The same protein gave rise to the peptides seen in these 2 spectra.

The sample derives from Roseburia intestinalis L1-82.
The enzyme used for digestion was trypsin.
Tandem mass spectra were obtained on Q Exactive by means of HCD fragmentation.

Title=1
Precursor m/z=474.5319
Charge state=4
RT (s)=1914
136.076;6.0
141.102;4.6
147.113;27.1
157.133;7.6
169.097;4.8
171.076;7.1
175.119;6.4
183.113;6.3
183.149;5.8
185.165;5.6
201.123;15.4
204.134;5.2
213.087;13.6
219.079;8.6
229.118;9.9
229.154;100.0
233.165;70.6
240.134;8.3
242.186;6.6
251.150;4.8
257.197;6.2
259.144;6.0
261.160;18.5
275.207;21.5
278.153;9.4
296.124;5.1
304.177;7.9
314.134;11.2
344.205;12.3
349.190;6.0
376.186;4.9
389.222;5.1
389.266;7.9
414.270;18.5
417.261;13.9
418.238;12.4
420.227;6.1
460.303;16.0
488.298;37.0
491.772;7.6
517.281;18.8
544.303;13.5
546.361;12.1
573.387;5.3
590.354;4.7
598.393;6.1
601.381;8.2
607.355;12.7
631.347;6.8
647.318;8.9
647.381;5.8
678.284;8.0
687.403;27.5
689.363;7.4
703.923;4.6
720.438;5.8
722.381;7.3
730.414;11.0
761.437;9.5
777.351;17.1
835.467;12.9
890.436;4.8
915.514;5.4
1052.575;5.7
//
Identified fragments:
147.113  y1 +K
275.207  y2 +K
590.354  y5 +N[Deamidated]TV
687.403  y6 +P
344.205  y6 2+
915.514  y8 +DI
1052.575  y9 +H
389.222  y10 3+ +L
647.381  y11 2+ +K
703.923  y12 2+ +L
761.437  y13 2+ +D
261.160  b2 +IF
257.197  y2-H2O
233.165  a2
296.124  internal-PN[Deamidated]T-H2O
314.134  internal-PN[Deamidated]T
376.186  internal-FLD
Assignment: IFLDLKLHDIPN[Deamidated]TVKK
Confidence: 95%
Competing matches: none

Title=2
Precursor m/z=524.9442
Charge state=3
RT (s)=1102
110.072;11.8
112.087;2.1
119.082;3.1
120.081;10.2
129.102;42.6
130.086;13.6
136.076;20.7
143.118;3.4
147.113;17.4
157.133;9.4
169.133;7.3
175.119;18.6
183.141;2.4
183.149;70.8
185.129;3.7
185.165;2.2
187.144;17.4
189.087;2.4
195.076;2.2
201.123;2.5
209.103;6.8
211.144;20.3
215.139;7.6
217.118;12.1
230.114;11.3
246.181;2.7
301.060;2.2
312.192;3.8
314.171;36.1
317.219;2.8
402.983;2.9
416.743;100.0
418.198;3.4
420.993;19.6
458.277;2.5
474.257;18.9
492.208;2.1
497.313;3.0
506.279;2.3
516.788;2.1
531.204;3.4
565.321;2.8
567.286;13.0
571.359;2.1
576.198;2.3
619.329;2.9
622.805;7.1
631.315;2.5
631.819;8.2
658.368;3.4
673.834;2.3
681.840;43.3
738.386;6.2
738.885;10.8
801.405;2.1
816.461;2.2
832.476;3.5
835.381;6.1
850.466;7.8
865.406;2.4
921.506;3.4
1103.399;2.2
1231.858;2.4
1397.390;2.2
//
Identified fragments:
175.119  y1 +R
565.321  y4 +AYR
832.476  y7 +PVA
416.743  y7 2+
474.257  y8 2+ +D
567.286  y10 2+ +AD
631.315  y11 2+ +Q
681.840  y12 2+ +T
738.386  y13 2+ +I
211.144  b2 +PI
312.192  b3 +T
619.329  y5-NH3
622.805  y11-NH3 2+
183.149  a2
187.144  internal-IT-CO
215.139  internal-IT
230.114  internal-TQ
658.368  internal-PVAAYR
112.087  immonium R-NH3
136.076  immonium Y
738.885  y13 2+ 13C
Assignment: PITQADDPVAAYRR
Confidence: 99%
Competing matches: none

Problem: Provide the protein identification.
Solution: Orotidine 5'-phosphate decarboxylase (pyrF, C7GD17).

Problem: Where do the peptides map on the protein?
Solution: IFLDLKLHDIPNTVKK (56-71), PITQADDPVAAYRR (212-225).

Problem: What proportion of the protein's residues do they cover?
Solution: 13% of the protein: 30 of 232 residues.